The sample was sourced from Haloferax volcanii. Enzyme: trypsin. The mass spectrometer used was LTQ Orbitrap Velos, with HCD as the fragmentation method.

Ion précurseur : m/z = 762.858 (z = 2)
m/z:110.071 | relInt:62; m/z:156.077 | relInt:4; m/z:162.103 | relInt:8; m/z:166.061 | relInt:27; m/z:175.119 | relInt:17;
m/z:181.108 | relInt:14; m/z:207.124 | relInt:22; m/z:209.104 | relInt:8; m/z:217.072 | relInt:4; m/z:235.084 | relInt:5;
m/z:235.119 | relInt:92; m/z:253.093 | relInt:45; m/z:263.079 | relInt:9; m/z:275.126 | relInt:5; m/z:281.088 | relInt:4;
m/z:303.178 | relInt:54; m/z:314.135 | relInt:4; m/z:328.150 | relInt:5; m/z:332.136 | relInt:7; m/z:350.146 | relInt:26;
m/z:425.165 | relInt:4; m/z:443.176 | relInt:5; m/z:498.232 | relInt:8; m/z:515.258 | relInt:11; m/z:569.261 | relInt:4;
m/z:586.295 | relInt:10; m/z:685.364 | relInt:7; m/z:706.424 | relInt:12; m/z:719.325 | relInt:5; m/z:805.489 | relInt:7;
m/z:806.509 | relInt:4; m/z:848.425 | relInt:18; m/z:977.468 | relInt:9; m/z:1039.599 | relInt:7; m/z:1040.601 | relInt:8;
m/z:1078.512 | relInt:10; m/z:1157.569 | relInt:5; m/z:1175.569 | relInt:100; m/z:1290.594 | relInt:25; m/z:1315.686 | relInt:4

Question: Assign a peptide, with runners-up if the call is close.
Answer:
1. PHDPTEYVAPDGAR (99%)

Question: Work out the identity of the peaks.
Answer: y11 1175.569; b2 235.119; Imm-H 110.071; y3 303.178; HD internal 253.093; b3 350.146; y12 1290.594; a2 207.124; y8 848.425; y1 175.119; y5 515.258; y10 1078.512; y6 586.295; y9 977.468; y5-NH3 498.232; b3-H2O 332.136; y7 685.364; PTE internal 328.150; DPTE internal 443.176; DPT internal 314.135

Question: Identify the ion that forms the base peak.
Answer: m/z 1175.569 corresponds to y11, i.e. the last 11 residues (PTEYVAPDGAR), charge 1+.

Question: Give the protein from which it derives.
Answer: Aldo/keto reductase (JK351_10530, A0A8T5CQN5), residues 232 to 245.

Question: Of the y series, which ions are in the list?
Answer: y1, y3, y5, y6, y7, y8, y9, y10, y11 and y12.